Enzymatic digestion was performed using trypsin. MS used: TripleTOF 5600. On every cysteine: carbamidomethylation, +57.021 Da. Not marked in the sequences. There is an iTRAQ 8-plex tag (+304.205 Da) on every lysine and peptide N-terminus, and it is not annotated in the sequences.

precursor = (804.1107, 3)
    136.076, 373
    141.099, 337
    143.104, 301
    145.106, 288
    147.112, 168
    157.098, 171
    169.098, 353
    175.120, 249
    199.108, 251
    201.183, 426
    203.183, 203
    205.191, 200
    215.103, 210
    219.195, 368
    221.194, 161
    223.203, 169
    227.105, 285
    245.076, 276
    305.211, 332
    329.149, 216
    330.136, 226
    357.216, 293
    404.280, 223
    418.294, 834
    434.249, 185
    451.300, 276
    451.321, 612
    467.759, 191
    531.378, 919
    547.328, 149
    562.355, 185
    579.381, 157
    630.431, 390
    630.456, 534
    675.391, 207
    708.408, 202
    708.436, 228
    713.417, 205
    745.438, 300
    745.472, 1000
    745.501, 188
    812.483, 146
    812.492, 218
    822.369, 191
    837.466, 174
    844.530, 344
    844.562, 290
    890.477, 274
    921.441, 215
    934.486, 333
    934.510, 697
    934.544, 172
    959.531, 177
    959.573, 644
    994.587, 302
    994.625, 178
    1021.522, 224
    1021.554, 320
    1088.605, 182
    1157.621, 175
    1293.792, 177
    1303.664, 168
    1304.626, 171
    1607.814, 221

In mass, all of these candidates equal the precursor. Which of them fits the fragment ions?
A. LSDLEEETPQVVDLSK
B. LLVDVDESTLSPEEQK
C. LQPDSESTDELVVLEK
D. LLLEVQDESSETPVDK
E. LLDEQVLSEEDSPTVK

B. b and y ions matched to peaks: 2 for A, 14 for B, 3 for C, 3 for D and 3 for E.

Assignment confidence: 99%
Explained peaks: {"b4": 745.472, "b2": 531.378, "b1": 418.294, "y5": 934.510, "b6": 959.573, "y1": 451.321, "b3": 630.456, "b5": 844.530, "whole tag": 305.211, "y6": 1021.554, "y3": 708.408, "y5^2": 467.759, "y2-17": 562.355, "b7": 1088.605, "b8-18": 1157.621, "y4": 837.466, "y2": 579.381}